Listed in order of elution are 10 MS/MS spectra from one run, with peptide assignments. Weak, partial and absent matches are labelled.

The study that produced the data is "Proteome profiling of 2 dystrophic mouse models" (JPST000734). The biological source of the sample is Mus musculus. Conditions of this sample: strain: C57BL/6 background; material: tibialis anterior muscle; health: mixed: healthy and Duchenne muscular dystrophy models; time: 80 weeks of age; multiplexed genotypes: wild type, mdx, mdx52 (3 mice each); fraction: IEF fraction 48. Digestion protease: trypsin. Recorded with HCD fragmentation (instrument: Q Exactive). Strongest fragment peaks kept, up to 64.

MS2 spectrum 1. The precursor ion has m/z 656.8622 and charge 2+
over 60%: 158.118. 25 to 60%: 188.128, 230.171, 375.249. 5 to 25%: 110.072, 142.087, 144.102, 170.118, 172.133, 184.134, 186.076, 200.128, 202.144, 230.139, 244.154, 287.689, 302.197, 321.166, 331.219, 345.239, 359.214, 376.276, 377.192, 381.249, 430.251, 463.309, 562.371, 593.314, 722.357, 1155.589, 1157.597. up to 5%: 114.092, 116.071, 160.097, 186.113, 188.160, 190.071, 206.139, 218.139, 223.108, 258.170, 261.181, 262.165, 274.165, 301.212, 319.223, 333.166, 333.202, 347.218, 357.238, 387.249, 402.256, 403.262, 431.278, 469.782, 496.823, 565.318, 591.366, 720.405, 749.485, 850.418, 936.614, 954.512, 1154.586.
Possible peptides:
  [TMT6plex]-Q[Deamidated]AYEQSK[TMT6plex] [more likely than not]
Peak labels:
376.276,y1 +K[TMT6plex]
463.309,y2 +S
591.366,y3 +Q
720.405,y4 +E
954.512,y6 +AY
359.214,b1 +[TMT6plex]-Q[Deamidated]
430.251,b2 +A
593.314,b3 +Y
722.357,b4 +E
850.418,b5 +Q
331.219,a1
402.256,a2
565.318,a3
230.171,intact tag

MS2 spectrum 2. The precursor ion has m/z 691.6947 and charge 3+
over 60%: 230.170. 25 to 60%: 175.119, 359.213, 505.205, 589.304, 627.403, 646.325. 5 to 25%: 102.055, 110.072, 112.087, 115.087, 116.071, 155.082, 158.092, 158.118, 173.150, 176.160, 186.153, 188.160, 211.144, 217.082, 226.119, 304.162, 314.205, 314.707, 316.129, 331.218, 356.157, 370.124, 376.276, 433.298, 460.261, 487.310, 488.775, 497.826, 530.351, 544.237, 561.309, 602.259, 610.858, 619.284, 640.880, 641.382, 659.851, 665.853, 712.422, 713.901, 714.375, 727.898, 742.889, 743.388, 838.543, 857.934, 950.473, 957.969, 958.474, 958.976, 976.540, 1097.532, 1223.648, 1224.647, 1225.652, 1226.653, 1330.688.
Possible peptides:
  [TMT6plex]-ETEGPPGAEK[TMT6plex]PW[Dioxidation]ER [highly likely]
Error: +2.0 ppm
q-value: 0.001
Peak labels:
175.119,y1 +R
304.162,y2 +E
619.284,y4 +PW[Dioxidation]
976.540,y5 +K[TMT6plex]
488.775,y5 2+
1330.688,y9
665.853,y9 2+
714.375,y10 2+ +P
742.889,y11 2+ +G
857.934,y13 2+ +TE
359.213,b1 +[TMT6plex]-E
460.261,b2 +T
589.304,b3 +E
646.325,b4 +G
1097.532,b9
727.898,b10 2+ +K[TMT6plex]
158.092,y1-NH3
505.205,y3-NH3
602.259,y4-NH3
950.473,b8-H2O
331.218,a1
561.309,a3
155.082,GP internal
226.119,PGA internal
316.129,PW[Dioxidation] internal
487.310,EK[TMT6plex] internal
712.422,PGAEK[TMT6plex] internal
102.055,E immonium
112.087,R-NH3 immonium
230.170,intact tag
743.388,y11 2+ iso1

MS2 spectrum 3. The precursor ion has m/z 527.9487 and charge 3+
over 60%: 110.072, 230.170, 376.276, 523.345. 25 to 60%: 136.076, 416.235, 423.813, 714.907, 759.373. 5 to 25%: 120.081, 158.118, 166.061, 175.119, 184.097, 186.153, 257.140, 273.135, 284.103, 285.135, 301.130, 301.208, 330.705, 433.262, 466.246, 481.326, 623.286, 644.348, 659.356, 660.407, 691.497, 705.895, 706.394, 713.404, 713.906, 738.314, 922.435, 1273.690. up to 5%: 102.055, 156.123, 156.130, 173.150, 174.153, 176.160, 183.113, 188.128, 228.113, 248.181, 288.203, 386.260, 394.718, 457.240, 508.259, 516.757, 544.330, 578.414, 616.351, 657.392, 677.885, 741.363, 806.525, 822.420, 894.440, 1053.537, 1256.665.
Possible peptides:
  [TMT6plex]-ADK[Succinyl]DYHFK[TMT6plex] [highly likely]
Error: +0.1 ppm
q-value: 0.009
Peak labels:
376.276,y1 +K[TMT6plex]
523.345,y2 +F
660.407,y3 +H
330.705,y3 2+
301.208,b1 +[TMT6plex]-A
416.235,b2 +D
644.348,b3 +K[Succinyl]
759.373,b4 +D
922.435,b5 +Y
741.363,b4-H2O
616.351,a3
894.440,a5
257.140,HF-CO internal
273.135,YH-CO internal
285.135,HF internal
301.130,YH internal
110.072,H immonium
120.081,F immonium
136.076,Y immonium
230.170,intact tag

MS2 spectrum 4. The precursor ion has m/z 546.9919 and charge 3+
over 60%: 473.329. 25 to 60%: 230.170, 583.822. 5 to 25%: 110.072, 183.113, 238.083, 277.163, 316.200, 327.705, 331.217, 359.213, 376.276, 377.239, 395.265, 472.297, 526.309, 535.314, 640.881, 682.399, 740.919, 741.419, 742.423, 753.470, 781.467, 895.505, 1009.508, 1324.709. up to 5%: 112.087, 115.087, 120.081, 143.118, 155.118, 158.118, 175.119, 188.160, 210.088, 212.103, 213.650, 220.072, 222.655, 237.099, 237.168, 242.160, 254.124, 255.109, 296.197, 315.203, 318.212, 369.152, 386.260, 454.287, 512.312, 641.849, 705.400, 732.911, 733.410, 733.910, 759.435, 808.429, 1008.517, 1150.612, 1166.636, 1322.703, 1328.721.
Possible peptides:
  [TMT6plex]-EID[Dehydrated]LVNRDPK[TMT6plex] [highly likely]
Error: +2.0 ppm
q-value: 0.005
Peak labels:
376.276,y1 +K[TMT6plex]
473.329,y2 +P
237.168,y2 2+
640.881,y9 2+
359.213,b1 +[TMT6plex]-E
472.297,b2 +I
682.399,b4 +D[Dehydrated]L
781.467,b5 +V
895.505,b6 +N
526.309,b7 2+ +R
1166.636,b8 +D
583.822,b8 2+
454.287,b2-H2O
331.217,a1
753.470,a5
112.087,R-NH3 immonium
230.170,intact tag

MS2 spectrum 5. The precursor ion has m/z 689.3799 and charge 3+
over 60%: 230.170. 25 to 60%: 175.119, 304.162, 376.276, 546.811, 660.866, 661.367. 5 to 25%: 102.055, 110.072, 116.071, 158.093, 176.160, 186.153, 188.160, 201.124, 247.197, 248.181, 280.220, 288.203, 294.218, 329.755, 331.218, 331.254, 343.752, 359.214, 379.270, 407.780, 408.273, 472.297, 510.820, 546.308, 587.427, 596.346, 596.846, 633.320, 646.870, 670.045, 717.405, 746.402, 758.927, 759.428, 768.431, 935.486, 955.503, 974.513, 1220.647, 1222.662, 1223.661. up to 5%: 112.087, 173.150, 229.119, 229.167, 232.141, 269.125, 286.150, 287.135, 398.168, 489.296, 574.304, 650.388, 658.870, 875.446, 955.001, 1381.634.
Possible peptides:
  [TMT6plex]-K[TMT6plex]VAGM[Dioxidation]DVELTVEER [highly likely]
Error: +2.3 ppm
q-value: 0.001
Peak labels:
175.119,y1 +R
304.162,y2 +E
633.320,y5 +TVE
746.402,y6 +L
875.446,y7 +E
974.513,y8 +V
587.427,b1 +[TMT6plex]-K[TMT6plex]
294.218,b1 2+
343.752,b2 2+ +V
379.270,b3 2+ +A
407.780,b4 2+ +G
489.296,b5 2+ +M[Dioxidation]
546.811,b6 2+ +D
596.346,b7 2+ +V
660.866,b8 2+ +E
717.405,b9 2+ +L
158.093,y1-NH3
286.150,y2-H2O
287.135,y2-NH3
758.927,b10-H2O 2+
201.124,TV internal
229.119,VE internal
102.055,E immonium
112.087,R-NH3 immonium
230.170,intact tag
596.846,b7 2+ iso1
661.367,b8 2+ iso1
759.428,b10-H2O 2+ iso1

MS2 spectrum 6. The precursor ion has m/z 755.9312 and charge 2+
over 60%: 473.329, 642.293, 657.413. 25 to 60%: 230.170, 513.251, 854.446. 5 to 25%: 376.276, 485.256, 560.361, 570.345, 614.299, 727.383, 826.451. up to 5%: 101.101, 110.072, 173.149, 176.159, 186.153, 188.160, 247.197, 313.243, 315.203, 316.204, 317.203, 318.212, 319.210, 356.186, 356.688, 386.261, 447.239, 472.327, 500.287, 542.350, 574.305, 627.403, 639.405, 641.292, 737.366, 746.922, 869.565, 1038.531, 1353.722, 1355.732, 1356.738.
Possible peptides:
  [TMT6plex]-D[Dehydrated]GEEIVPSPK[TMT6plex] [more likely than not]
  [TMT6plex]-DGE[Dehydrated]EIVPSPK[TMT6plex] [less likely]
Same sequence; the site is what is uncertain.
Peak labels, taking the likeliest candidate:
376.276,y1 +K[TMT6plex]
473.329,y2 +P
560.361,y3 +S
657.413,y4 +P
869.565,y6 +IV
513.251,b3 +[TMT6plex]-D[Dehydrated]GE
642.293,b4 +E
854.446,b6 +IV
1038.531,b8 +PS
542.350,y3-H2O
639.405,y4-H2O
737.366,b5-H2O
485.256,a3
614.299,a4
826.451,a6
746.922,precursor-H2O 2+
230.170,intact tag

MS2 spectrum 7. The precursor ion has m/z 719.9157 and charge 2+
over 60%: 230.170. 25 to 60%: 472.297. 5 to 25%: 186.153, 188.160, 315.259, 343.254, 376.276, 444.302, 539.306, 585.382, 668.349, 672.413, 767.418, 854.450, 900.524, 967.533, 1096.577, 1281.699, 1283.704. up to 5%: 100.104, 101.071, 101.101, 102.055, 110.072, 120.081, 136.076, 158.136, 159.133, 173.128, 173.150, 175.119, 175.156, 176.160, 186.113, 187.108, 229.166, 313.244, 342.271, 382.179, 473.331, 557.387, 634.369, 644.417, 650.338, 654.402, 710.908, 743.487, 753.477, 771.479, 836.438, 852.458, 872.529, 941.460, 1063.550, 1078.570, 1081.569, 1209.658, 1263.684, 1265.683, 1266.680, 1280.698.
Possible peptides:
  [TMT6plex]-IELSVEM[Dioxidation]K[TMT6plex] [highly likely]
Error: +1.0 ppm
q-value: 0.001
Peak labels:
376.276,y1 +K[TMT6plex]
539.306,y2 +M[Dioxidation]
668.349,y3 +E
767.418,y4 +V
854.450,y5 +S
967.533,y6 +L
1096.577,y7 +E
343.254,b1 +[TMT6plex]-I
472.297,b2 +E
585.382,b3 +L
672.413,b4 +S
771.479,b5 +V
900.524,b6 +E
1063.550,b7 +M[Dioxidation]
650.338,y3-H2O
836.438,y5-H2O
1078.570,y7-H2O
654.402,b4-H2O
753.477,b5-H2O
315.259,a1
444.302,a2
557.387,a3
644.417,a4
743.487,a5
872.529,a6
710.908,precursor-H2O 2+
187.108,SV internal
102.055,E immonium
230.170,intact tag

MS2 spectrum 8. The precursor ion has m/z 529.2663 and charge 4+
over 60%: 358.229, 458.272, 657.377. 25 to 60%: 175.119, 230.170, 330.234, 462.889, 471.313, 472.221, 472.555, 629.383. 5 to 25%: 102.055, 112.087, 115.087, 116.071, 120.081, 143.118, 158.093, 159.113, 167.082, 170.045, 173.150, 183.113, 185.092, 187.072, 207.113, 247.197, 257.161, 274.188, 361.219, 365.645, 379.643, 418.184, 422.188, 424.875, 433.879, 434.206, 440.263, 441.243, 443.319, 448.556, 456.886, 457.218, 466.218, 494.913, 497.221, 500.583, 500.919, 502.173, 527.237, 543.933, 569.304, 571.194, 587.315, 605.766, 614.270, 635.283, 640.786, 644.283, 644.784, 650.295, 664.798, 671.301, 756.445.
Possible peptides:
  [TMT6plex]-QLGEVASFGGSNIEPSVR with a calcium ion in place of two protons (+37.947 Da) (unlocalised) [highly likely]
Peak labels:
175.119,y1 +R
274.188,y2 +V
361.219,y3 +S
458.272,y4 +P
527.237,y10 2+
644.283,y12 2+ +SF
358.229,b1 +[TMT6plex]-Q
471.313,b2 +L
657.377,b4 +GE
756.445,b5 +V
158.093,y1-NH3
257.161,y2-NH3
440.263,y4-H2O
441.243,y4-NH3
418.184,y7-NH3 2+
635.283,y12-H2O 2+
330.234,a1
443.319,a2
629.383,a4
167.082,PS-H2O internal
185.092,PS internal
187.072,GE internal
102.055,E immonium
112.087,R-NH3 immonium
120.081,F immonium
230.170,intact tag
644.784,y12 2+ iso1

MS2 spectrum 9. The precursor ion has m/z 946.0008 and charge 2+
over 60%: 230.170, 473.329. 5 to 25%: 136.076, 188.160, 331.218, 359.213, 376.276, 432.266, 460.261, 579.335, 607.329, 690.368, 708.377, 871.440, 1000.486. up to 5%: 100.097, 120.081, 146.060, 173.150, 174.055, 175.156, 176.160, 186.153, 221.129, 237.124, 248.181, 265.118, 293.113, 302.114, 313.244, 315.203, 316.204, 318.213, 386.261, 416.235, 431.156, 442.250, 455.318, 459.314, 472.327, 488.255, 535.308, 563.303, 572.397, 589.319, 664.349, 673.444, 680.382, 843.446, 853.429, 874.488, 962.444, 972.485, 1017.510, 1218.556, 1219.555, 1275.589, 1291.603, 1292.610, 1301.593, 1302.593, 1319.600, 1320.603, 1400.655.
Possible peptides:
  [TMT6plex]-ETFTYEW[Dioxidation]TVPK[TMT6plex] [highly likely]
Error: +2.8 ppm
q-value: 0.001
Peak labels:
376.276,y1 +K[TMT6plex]
473.329,y2 +P
572.397,y3 +V
673.444,y4 +T
359.213,b1 +[TMT6plex]-E
460.261,b2 +T
607.329,b3 +F
708.377,b4 +T
871.440,b5 +Y
1000.486,b6 +E
1218.556,b7 +W[Dioxidation]
1319.600,b8 +T
455.318,y2-H2O
874.488,y5-NH3
442.250,b2-H2O
589.319,b3-H2O
690.368,b4-H2O
853.429,b5-H2O
1301.593,b8-H2O
1400.655,b9-H2O
331.218,a1
432.266,a2
579.335,a3
680.382,a4
843.446,a5
972.485,a6
1291.603,a8
237.124,TY-CO internal
265.118,TY internal
293.113,YE internal
120.081,F immonium
136.076,Y immonium
230.170,intact tag
1219.555,b7 iso1
1302.593,b8-H2O iso1
1320.603,b8 iso1

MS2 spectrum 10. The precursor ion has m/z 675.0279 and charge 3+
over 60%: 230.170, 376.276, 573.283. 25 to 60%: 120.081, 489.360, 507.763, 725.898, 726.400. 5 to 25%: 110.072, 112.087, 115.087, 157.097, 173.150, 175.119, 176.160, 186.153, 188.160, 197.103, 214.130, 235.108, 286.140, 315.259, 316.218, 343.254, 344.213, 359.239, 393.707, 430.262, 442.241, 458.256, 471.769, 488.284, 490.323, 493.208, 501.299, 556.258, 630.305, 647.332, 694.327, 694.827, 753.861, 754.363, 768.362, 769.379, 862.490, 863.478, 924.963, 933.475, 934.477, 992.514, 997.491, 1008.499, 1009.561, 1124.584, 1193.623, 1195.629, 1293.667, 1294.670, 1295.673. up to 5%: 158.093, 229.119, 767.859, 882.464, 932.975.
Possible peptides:
  [TMT6plex]-NNDGRIDFD[Dehydrated]EFLK[TMT6plex] [more likely than not]
  [TMT6plex]-NNDGRIDFDE[Dehydrated]FLK[TMT6plex] [less likely]
Same sequence; the site is what is uncertain.
Peak labels, taking the likeliest candidate:
376.276,y1 +K[TMT6plex]
489.360,y2 +L
862.490,y5 +D[Dehydrated]EF
1009.561,y6 +F
1124.584,y7 +D
725.898,y10 2+ +GRI
344.213,b1 +[TMT6plex]-N
458.256,b2 +N
573.283,b3 +D
630.305,b4 +G
393.707,b5 2+ +R
507.763,b7 2+ +ID
694.327,b10 2+ +FD[Dehydrated]E
767.859,b11 2+ +F
556.258,b3-NH3
769.379,b5-NH3
882.464,b6-NH3
997.491,b7-NH3
316.218,a1
430.262,a2
214.130,GR internal
229.119,ID internal
442.241,DGRI internal
112.087,R-NH3 immonium
120.081,F immonium
230.170,intact tag
694.827,b10 2+ iso1
726.400,y10 2+ iso1
768.362,b11 2+ iso1